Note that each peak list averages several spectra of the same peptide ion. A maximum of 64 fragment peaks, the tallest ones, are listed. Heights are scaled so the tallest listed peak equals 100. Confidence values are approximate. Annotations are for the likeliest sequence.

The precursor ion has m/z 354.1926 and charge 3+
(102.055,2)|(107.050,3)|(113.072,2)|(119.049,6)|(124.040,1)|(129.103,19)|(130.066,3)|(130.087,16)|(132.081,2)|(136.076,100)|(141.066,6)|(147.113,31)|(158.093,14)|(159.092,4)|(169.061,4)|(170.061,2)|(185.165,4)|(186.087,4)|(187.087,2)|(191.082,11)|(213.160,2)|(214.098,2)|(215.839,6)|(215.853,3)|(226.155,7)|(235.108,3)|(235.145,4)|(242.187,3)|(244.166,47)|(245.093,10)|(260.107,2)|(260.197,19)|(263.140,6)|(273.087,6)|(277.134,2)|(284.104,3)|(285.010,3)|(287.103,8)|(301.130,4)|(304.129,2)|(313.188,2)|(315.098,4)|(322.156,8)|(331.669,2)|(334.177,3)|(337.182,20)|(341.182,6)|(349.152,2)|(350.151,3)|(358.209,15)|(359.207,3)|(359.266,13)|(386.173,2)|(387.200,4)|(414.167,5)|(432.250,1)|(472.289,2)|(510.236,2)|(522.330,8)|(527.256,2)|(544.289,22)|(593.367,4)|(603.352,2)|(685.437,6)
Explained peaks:
mz,ion
147.113,y1 +K
432.250,y4 +DAV
387.200,b3 +RET
129.103,y1-H2O
130.087,y1-NH3
359.207,a3
102.055,immonium E
Peptide: RETLEDAVK (confidence 90%)
Modifications: none; Share of listed intensity explained: 15%; Backbone bonds with an ion: 3 of 8; Taxon: Escherichia coli

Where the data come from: The biological material was derived from Escherichia coli. Method used for fragmentation: HCD.